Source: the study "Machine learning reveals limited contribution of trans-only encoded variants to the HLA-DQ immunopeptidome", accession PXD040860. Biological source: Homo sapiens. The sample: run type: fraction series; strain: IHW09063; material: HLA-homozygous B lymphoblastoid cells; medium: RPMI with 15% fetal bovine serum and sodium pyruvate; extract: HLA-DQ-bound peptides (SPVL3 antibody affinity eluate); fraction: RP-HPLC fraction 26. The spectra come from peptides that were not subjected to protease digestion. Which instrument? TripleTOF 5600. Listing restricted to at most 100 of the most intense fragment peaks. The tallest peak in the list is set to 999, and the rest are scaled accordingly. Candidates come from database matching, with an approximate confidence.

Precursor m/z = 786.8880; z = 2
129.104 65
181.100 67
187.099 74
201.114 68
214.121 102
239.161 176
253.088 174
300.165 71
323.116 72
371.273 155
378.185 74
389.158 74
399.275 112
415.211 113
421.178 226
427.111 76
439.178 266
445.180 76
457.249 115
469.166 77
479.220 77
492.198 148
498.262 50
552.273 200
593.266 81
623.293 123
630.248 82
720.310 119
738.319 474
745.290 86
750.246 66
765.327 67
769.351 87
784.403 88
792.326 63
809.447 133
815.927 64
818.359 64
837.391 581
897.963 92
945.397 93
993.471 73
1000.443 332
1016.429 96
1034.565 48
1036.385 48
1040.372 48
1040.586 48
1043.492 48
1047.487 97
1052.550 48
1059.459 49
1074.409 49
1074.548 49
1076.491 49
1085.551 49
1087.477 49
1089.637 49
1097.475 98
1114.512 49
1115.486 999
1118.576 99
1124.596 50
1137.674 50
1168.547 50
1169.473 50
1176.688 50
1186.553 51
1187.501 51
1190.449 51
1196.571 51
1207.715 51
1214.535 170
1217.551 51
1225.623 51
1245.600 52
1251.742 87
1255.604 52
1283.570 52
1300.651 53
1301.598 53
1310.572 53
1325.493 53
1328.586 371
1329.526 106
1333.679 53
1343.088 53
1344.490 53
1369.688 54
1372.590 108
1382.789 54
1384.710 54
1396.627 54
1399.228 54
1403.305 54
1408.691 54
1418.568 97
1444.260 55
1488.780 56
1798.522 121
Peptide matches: {"HDWLADVYDVNIL": "confident, 99%"}
PTMs: none | Elemental formula: C73H105N17O22 | Monoisotopic mass: 1571.7620 Da | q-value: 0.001 | Organism: Homo sapiens | Observed mass: 1571.761 Da | Residues whose order the peaks leave open: H1-W3, L4-A5
Ions assigned: 1115.486 b9, 837.391 b7, 738.319 b6, 1328.586 b11, 1000.443 b8, 439.178 b3, 1214.535 b10, 623.293 b5, 720.310 b6-H2O, 1097.475 b9-H2O, 1310.572 b11-H2O, 1186.553 a10, 1087.477 a9